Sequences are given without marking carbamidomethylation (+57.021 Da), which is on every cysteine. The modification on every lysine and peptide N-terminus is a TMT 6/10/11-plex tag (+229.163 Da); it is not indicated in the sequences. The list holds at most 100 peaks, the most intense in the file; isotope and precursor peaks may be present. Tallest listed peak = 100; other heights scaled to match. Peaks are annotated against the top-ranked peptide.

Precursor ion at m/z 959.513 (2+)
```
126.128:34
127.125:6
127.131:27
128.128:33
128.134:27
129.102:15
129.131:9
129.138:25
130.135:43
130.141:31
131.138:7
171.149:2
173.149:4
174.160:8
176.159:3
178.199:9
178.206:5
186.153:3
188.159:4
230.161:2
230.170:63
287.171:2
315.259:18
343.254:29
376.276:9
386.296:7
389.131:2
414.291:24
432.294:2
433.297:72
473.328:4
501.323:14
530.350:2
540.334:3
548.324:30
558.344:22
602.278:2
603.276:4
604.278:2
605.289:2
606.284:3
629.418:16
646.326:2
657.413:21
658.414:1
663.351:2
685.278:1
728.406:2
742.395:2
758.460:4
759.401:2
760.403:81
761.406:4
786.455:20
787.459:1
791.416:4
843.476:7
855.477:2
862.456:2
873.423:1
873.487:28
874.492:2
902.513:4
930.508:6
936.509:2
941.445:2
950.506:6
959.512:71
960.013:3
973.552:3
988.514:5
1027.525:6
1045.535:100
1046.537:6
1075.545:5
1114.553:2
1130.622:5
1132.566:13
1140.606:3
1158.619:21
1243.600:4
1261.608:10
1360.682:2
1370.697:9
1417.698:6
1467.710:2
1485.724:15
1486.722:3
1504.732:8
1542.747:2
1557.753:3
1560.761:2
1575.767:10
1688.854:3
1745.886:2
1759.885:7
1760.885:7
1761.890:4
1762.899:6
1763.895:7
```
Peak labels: 376.276 -> y1+ +K, 433.297 -> y2+ +G, 548.324 -> y3+ +D, 663.351 -> y4+ +D, 760.403 -> y5+ +P, 873.487 -> y6+ +I, 988.514 -> y7+ +D, 1075.545 -> y8+ +S, 1132.566 -> y9+ +G, 1261.608 -> y10+ +E, 1360.682 -> y11+ +V, 1417.698 -> y12+ +G, 1504.732 -> y13+ +S, 1575.767 -> y14+ +A, 343.254 -> b1+ +L, 414.291 -> b2+ +A, 501.323 -> b3+ +S, 558.344 -> b4+ +G, 657.413 -> b5+ +V, 786.455 -> b6+ +E, 843.476 -> b7+ +G, 930.508 -> b8+ +S, 1045.535 -> b9+ +D, 1158.619 -> b10+ +I, 1370.697 -> b12+ +PD, 1485.724 -> b13+ +D, 1542.747 -> b14+ +G, 646.326 -> y4-NH3+, 742.395 -> y5-H2O+, 855.477 -> y6-H2O+, 1114.553 -> y9-H2O+, 1243.600 -> y10-H2O+, 1557.753 -> y14-H2O+, 540.334 -> b4-H2O+, 1027.525 -> b9-H2O+, 1140.606 -> b10-H2O+, 1467.710 -> b13-H2O+, 315.259 -> a1+, 386.296 -> a2+, 473.328 -> a3+, 530.350 -> a4+, 629.418 -> a5+, 758.460 -> a6+, 902.513 -> a8+, 1130.622 -> a10+, 950.506 -> precursor-H2O++, 959.512 -> precursor++, 389.131 -> EGSD internal, 230.170 -> tag ion, 126.128 -> reporter, 127.125 -> reporter, 127.131 -> reporter, 128.128 -> reporter, 128.134 -> reporter, 129.131 -> reporter, 129.138 -> reporter, 130.135 -> reporter, 130.141 -> reporter, 131.138 -> reporter, 658.414 -> b5+ isotope, 761.406 -> y5+ isotope, 787.459 -> b6+ isotope, 874.492 -> y6+ isotope, 960.013 -> precursor++ isotope, 1046.537 -> b9+ isotope, 1486.722 -> b13+ isotope
Possible identities:
1. LASGVEGSDIPDDGK [0.99]
Mods: only the fixed ones
Formula: C76[13C]8H138N18[15N]2O30
Bonds covered: 14 of 14
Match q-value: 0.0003

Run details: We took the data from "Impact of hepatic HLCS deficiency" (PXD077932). This sample is of Mus musculus origin. The sample: run type: fraction series; material: liver; genotype: Hlcs floxed; time: 24 h fasted; tmt mix: eGFP-injected control and iCre-injected Hlcs liver knockout; fraction: 18. Proteins were subjected to digestion with trypsin. For these measurements the instrument was Orbitrap Fusion Lumos and fragmentation was done by HCD.